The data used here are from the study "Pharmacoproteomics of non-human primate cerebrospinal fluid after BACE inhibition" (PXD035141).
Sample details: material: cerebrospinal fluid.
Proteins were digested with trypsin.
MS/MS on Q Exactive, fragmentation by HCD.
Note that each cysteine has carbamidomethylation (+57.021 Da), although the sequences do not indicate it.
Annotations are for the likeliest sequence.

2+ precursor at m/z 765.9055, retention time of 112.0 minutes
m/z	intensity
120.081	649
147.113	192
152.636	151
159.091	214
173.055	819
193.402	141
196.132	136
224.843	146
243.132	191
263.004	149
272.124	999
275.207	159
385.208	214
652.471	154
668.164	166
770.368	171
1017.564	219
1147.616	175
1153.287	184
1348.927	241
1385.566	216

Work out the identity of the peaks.
147.113 = y1, 173.055 = b1, 243.132 = int LE, 272.124 = b2, 275.207 = y2, 385.208 = b3, 1017.564 = y9

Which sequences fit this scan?
[Carbamyl]-EVLESLNEEAVKK
P(correct): 90%

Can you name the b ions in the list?
b1, b2 and b3.

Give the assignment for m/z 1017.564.
m/z 1017.564 corresponds to y9, i.e. the last 9 residues (SLNEEAVKK), charge 1+.

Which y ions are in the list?
y1, y2 and y9.

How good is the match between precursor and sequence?
The computed m/z is 765.9041; the error is therefore +1.8 ppm.